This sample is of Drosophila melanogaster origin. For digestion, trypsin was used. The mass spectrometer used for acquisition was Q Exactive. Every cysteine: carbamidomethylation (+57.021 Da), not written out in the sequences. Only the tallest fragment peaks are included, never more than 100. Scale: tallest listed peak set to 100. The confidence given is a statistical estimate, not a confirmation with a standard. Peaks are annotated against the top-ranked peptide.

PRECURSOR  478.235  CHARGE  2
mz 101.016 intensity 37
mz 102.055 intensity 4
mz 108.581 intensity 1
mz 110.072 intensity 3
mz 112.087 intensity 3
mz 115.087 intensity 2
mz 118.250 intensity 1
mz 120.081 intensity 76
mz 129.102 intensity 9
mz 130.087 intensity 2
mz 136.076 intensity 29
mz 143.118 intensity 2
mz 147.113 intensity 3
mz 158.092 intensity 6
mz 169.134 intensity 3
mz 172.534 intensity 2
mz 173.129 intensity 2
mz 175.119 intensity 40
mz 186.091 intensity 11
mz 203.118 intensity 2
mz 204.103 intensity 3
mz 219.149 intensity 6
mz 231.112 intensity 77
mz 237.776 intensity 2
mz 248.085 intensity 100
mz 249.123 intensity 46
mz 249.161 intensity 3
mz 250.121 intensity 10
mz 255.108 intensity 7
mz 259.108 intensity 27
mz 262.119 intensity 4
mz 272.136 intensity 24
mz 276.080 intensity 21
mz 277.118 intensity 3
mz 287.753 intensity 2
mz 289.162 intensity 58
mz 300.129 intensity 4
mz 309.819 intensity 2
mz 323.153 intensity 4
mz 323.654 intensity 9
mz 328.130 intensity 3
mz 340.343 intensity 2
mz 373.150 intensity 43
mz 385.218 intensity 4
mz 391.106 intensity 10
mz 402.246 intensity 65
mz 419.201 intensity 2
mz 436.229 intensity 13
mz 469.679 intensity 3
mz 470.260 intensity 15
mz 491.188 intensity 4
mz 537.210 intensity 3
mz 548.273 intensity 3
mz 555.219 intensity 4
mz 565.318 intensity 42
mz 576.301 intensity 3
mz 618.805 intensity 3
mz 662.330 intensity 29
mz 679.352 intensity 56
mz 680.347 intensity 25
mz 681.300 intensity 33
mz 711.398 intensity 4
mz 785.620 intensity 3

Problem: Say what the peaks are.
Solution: a1 at 102.055, immonium R-NH3 at 112.087, immonium F at 120.081, immonium Y at 136.076, y1-NH3 at 158.092, y1 at 175.119, a2 at 249.123, b2-H2O at 259.108, int. FN at 262.119, y2-NH3 at 272.136, b2 at 277.118, y2 at 289.162, b3-H2O at 373.150, y3-NH3 at 385.218, y3 at 402.246, y5-NH3 at 662.330, y5 at 679.352

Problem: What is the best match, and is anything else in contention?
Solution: EFNYLNR (prob. 98%)

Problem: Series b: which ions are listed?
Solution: b2.

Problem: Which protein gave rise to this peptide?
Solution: Male fertility factor kl3 (kl-3, A8Y5B7), residues 1380 to 1386.

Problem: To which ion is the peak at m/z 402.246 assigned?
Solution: Peak m/z 402.246 -> y3: the last 3 residues (LNR), charge 1+.

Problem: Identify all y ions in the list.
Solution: y1, y2, y3 and y5.